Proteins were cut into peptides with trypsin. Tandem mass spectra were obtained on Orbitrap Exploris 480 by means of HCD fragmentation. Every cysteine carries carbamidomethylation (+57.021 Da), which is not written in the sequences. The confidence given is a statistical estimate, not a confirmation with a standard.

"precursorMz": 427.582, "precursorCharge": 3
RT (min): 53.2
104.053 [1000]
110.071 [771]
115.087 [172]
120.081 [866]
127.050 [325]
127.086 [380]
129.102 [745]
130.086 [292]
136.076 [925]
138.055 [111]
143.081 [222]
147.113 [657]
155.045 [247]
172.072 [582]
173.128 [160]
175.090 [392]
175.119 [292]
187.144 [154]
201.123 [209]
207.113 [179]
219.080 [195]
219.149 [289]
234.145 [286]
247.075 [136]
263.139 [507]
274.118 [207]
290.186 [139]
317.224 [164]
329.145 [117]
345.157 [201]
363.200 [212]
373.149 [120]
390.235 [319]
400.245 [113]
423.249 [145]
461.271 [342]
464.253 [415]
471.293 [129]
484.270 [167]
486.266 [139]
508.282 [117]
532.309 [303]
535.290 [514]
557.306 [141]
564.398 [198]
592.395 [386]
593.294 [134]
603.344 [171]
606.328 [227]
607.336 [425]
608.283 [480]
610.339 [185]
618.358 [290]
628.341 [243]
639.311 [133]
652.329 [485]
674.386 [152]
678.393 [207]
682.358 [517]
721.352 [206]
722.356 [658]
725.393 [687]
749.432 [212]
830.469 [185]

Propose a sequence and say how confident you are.
- VTIHGVAAAAGVSK	confident, 99%

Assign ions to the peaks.
imm H (110.071), y1-H2O+ (129.102), y1+ (147.113), y5+ (461.271), y4+ (390.235), y6+ (532.309), y1-NH3+ (130.086), y2+ (234.145), b8+ (749.432), b2+ (201.123), b7+ (678.393), y10+ (830.469), y7+ (603.344), y11++ (484.270), a2+ (173.128), y8+ (674.386)

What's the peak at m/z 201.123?
At m/z 201.123: b2+, corresponding to the first 2 residues (VT), charge 1+.

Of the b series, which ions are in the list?
b2, b7 and b8.